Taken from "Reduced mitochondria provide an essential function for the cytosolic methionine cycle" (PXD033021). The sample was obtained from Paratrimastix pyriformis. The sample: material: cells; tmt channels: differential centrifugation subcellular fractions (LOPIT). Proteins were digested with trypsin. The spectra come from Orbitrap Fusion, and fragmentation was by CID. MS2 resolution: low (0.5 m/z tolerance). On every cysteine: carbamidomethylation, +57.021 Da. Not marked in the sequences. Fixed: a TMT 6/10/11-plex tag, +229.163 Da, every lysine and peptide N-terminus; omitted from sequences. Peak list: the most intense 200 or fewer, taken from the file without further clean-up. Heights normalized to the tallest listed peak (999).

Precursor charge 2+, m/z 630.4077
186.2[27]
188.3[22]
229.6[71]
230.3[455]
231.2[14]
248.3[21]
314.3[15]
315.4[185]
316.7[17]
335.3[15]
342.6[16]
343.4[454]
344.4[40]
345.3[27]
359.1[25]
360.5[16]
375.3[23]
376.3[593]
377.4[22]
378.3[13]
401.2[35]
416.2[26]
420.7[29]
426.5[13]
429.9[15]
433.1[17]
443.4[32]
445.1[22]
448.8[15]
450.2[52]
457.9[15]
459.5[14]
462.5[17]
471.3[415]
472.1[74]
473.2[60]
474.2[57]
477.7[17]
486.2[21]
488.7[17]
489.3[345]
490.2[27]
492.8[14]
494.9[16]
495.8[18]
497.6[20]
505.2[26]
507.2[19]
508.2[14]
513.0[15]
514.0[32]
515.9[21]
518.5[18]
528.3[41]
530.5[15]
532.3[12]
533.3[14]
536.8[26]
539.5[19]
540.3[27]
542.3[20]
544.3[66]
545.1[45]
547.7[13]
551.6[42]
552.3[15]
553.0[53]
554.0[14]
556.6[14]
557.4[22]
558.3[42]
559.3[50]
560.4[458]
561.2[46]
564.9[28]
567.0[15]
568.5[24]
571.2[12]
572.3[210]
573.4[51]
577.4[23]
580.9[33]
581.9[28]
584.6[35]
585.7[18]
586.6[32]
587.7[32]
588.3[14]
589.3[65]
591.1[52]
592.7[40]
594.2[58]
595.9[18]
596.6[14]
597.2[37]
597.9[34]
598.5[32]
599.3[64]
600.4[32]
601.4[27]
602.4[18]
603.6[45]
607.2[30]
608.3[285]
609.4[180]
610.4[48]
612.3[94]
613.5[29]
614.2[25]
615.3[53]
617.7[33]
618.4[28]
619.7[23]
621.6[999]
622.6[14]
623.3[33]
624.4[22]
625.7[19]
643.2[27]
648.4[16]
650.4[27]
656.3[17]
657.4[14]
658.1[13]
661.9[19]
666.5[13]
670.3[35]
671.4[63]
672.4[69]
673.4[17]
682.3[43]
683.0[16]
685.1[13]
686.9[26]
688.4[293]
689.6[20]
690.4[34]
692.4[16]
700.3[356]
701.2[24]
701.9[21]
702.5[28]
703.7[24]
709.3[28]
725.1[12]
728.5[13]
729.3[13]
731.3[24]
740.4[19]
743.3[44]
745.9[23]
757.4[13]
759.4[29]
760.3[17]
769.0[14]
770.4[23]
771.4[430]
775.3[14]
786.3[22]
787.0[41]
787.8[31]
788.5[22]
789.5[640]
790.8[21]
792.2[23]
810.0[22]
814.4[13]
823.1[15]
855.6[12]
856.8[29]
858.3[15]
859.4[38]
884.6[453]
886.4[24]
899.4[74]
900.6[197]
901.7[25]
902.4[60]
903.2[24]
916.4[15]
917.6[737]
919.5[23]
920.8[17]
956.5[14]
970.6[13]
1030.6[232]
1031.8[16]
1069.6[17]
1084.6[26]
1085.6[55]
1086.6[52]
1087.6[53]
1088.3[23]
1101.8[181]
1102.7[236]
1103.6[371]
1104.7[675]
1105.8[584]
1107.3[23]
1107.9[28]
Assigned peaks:
ion	m/z
y1 +K	376.3
y2 +L	489.3
y3 +A	560.4
y4 +Q	688.4
y5 +T	789.5
y6 +Q	917.6
b1 +L	343.4
b2 +Q	471.3
b3 +T	572.3
b4 +Q	700.3
b5 +A	771.4
b6 +L	884.6
y4-NH3	671.4
y6-NH3	900.6
a1	315.4
a3	544.3
parent-H2O++	621.6
y1 isotope	377.4
b2 isotope	472.1
y2 isotope	490.2
y3 isotope	561.2
b3 isotope	573.4
b4 isotope	701.2
y6-NH3 isotope	901.7
Suggested sequence: LQTQALK
P(correct): 99%
Other candidates: -
Modified residues: only the fixed ones; Calculated mass: 1258.8015 Da; Error: -0.5 ppm; Share of listed intensity explained: 48%; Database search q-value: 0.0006; Source protein: RRM domain-containing protein (PAPYR_8140, A0ABQ8UGX7); Measured neutral mass: 1258.801 Da